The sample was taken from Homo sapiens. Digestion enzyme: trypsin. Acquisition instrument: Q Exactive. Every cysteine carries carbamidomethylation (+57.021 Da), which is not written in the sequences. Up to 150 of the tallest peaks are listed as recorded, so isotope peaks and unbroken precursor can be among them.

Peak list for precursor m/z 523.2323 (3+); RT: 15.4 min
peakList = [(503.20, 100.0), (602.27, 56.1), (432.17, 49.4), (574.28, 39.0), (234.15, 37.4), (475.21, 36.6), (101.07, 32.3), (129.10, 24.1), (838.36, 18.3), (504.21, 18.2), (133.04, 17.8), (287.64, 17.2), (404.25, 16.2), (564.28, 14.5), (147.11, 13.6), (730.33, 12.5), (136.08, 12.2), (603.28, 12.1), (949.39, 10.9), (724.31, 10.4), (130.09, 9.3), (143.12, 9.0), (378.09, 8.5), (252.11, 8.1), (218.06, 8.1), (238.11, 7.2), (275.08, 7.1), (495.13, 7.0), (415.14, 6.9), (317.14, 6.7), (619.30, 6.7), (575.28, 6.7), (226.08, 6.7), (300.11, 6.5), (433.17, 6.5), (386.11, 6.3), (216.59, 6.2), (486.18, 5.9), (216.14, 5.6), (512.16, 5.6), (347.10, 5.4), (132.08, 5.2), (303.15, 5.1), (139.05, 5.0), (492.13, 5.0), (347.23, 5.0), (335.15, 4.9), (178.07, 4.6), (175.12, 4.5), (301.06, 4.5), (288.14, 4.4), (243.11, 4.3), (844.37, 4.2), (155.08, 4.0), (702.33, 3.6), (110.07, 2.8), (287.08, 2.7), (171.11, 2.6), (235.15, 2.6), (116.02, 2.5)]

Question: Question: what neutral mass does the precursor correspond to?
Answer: From (m/z − 1.00728) × 3 we get 1566.675 Da.

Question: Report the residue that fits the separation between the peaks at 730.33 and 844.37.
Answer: Peak-to-peak difference 114.04; matches asparagine (N), residue mass 114.04.

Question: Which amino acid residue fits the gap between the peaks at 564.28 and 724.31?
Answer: The step is 160.03; cysteine (C) with carbamidomethylation has residue mass 160.03 and matches it.

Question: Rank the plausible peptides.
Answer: CRDAVQNCCGISK
Estimated confidence: 99%

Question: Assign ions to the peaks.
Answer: 503.20 -> b4, 602.27 -> b5, 432.17 -> b3, 574.28 -> a5, 234.15 -> y2, 475.21 -> a4, 101.07 -> imm. Q, 129.10 -> y1-18, 838.36 -> y7, 504.21 -> b4 iso1, 133.04 -> a1, 404.25 -> y4, 564.28 -> y5, 147.11 -> y1, 730.33 -> b6, 603.28 -> b5 iso1, 949.39 -> y8-17, 724.31 -> y6, 130.09 -> y1-17, 143.12 -> int. AV-28, 378.09 -> int. CCG, 252.11 -> b4^2+, 218.06 -> int. CG, 275.08 -> int. NC, 415.14 -> b3-17, 317.14 -> b2, 575.28 -> a5 iso1, 300.11 -> b2-17, 433.17 -> b3 iso1, 216.59 -> b3^2+, 486.18 -> b4-17, 216.14 -> y2-18, 492.13 -> int. NCCG, 347.23 -> y3, 243.11 -> int. QN, 844.37 -> b7, 702.33 -> a6, 171.11 -> int. AV, 235.15 -> y2 iso1